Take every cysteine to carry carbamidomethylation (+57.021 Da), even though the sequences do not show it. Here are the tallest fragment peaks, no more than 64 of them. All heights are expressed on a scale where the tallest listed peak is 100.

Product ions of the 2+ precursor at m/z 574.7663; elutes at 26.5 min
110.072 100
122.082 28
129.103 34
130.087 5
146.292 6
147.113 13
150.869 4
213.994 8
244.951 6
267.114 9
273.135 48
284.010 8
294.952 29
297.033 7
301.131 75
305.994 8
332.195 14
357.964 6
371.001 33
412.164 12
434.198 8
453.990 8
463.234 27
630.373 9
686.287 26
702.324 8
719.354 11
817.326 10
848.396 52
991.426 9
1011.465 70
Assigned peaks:
m/z 110.072: imm H
m/z 129.103: y1-H2O
m/z 130.087: y1-NH3
m/z 147.113: y1
m/z 273.135: a2
m/z 301.131: b2
m/z 332.195: y3
m/z 412.164: b3-H2O
m/z 463.234: y4
m/z 686.287: b5
m/z 702.324: y6-NH3
m/z 719.354: y6
m/z 817.326: b6
m/z 848.396: y7
m/z 1011.465: y8
Leading candidate: HYEQQMGQK (confidence 99%)
Mods: none
Elemental formula: C48H73N15O16S
Precursor mass error: +8.7 ppm
Backbone bonds with an ion: 6 of 8

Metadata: The sample analysed here came from Homo sapiens. Spectra were acquired by HCD fragmentation.